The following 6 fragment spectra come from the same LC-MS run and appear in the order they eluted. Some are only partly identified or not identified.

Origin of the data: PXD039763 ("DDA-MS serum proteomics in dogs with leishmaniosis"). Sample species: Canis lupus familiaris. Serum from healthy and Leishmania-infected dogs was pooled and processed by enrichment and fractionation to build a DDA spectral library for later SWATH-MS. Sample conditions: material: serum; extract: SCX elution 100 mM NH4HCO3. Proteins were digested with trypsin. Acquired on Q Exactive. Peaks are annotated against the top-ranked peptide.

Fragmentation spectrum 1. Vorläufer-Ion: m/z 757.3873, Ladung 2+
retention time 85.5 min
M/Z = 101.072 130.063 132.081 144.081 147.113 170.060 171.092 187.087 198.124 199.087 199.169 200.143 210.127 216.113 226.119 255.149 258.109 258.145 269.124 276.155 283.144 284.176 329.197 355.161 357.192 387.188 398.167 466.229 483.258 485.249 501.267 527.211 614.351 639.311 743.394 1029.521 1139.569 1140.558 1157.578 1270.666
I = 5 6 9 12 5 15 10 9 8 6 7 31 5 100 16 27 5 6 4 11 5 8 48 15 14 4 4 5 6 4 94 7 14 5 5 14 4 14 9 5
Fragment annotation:
y1	147.113
y2	276.155
y4	501.267
y5	614.351
y6	743.394
y9	1029.521
y10	1157.578
y11	1270.666
b2	357.192
b3	485.249
y2-18	258.145
y3-17	387.188
y4-18	483.258
y10-18	1139.569
y10-17	1140.558
a1	216.113
a2	329.197
PQ-28 internal	198.124
PQ internal	226.119
QE internal	258.109
PQE internal	355.161
imm(Q)	101.072
Peptide call: (cam)-WLQGTQELPQEK
Confidence: highly likely, 85%
Lower-ranked matches: other (less likely, 15%)
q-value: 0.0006 | Precursor neutral mass: 1512.760 Da | Order not shown by the fragments: G4-Q6, P9-Q10

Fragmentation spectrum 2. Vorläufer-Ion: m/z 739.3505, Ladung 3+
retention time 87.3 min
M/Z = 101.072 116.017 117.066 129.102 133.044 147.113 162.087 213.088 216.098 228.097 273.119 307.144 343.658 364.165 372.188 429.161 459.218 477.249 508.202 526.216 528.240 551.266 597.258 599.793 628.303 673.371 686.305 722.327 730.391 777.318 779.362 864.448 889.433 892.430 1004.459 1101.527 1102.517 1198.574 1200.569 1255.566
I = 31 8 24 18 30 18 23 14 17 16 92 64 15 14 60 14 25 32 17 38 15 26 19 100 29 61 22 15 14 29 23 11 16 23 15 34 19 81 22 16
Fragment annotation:
y1	147.113
y2	307.144
y4	477.249
y6	673.371
y9	1004.459
y10	1101.527
y10^2+	551.266
y11	1198.574
y11^2+	599.793
b2	273.119
b3	372.188
b4	459.218
b7	777.318
y1-18	129.102
b5-18	528.240
a1	117.066
PD internal	213.088
PDSE internal	429.161
PPDSE internal	526.216
imm(Q)	101.072
imm(C(cam))	133.044
Peptide call: (cam)-SQVSSC(cam)ALQPPDSEPVGIC(cam)K
Confidence: more likely than not, 75%
Lower-ranked matches: other (less likely, 25%)
Precursor neutral mass: 2215.030 Da

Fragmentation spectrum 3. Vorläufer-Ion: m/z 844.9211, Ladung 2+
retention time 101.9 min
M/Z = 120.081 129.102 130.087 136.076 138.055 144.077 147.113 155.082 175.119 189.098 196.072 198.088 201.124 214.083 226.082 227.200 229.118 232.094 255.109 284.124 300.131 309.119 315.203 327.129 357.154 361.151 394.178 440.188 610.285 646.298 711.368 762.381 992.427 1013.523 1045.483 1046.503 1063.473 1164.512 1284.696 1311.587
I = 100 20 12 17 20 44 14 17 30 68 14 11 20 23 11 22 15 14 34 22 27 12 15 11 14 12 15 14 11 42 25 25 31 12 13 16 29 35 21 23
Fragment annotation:
y1	147.113
y3	315.203
y9	1013.523
y1-18	129.102
y1-17	130.087
y2-17	201.124
b2-18	226.082
b3-18	327.129
imm(F)	120.081
Peptide call: ENTEVTVTVHDFPAK isolated at M+2
Confidence: about even, 40%
Lower-ranked matches: other (about even, 60%)
Precursor neutral mass: 1687.828 Da (M+2 peak)

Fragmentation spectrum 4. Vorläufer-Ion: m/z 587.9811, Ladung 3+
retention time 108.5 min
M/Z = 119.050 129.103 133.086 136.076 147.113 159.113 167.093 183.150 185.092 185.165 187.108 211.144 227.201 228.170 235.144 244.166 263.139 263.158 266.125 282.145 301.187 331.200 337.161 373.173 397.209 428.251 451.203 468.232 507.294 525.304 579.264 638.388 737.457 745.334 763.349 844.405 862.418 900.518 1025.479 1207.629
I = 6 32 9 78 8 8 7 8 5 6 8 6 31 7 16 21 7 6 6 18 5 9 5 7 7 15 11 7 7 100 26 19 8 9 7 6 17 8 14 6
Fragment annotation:
y1	147.113
y2	244.166
y3	331.200
y4	428.251
y5	525.304
y5^2+	263.158
y6	638.388
y7	737.457
y8	900.518
b4	451.203
b5	579.264
b7	763.349
b8	862.418
b9	1025.479
y1-18	129.103
y5-18	507.294
b7-18	745.334
b7-18^2+	373.173
b8-18	844.405
SV-28 internal	159.113
LP-28 internal	183.150
PS internal	185.092
SV internal	187.108
LP internal	211.144
VY-28 internal	235.144
VY internal	263.139
AH(cam) internal	266.125
PPS internal	282.145
imm(Y)	136.076
Peptide call: GQAH(cam)QPSVYVLPPSPK
Confidence: about even, 40%
Lower-ranked matches: (cam)-GQAHQPSVYVLPPSPK (less likely, 30%); other (less likely, 30%)
Same sequence; the site is what is uncertain.
Precursor neutral mass: 1760.921 Da

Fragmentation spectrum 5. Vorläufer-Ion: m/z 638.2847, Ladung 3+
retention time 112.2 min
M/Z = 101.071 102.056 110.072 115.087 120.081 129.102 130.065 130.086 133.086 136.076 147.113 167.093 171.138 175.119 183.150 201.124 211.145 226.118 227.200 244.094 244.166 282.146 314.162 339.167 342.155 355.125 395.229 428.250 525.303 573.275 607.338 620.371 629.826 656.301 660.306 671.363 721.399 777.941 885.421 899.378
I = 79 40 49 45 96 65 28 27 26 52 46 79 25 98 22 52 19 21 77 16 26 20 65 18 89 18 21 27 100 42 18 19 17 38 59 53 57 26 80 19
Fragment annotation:
y1	175.119
y4	573.275
y5	660.306
y7	885.421
b2	342.155
b4	656.301
b6	899.378
a1	167.093
a2	314.162
PQ internal	226.118
QD internal	244.094
imm(Q)	101.071
imm(E)	102.056
imm(H)	110.072
imm(F)	120.081
Peptide call: H(cam)FWQQDEPQSPWDR
Confidence: about even, 45%
Lower-ranked matches: (cam)-HFWQQDEPQSPWDR (less likely, 25%); other (less likely, 30%)
Same sequence; the site is what is uncertain.
Precursor neutral mass: 1911.832 Da

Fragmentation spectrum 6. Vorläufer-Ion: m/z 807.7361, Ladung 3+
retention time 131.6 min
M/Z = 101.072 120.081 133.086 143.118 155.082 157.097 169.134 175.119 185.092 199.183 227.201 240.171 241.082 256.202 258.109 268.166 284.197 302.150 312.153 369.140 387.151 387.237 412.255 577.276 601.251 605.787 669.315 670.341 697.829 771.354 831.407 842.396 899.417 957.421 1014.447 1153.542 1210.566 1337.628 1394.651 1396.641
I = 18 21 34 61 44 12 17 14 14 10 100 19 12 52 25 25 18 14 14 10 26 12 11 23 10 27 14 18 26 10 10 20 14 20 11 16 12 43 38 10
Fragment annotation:
y1	175.119
y4	601.251
y6	771.354
y7	842.396
y8	957.421
y10	1153.542
y10^2+	577.276
y12	1337.628
y12^2+	669.315
b2	284.197
b3	412.255
b5	670.341
a1	143.118
a2	256.202
DAA internal	258.109
PGI internal	268.166
FPG internal	302.150
PVD internal	312.153
QEE-18 internal	369.140
QEE internal	387.151
imm(Q)	101.072
imm(F)	120.081
Peptide call: (cam)-LLQEEFPGIPSPVDAAVEC(cam)HR
Confidence: more likely than not, 70%
Lower-ranked matches: other (less likely, 30%)
Precursor neutral mass: 2420.186 Da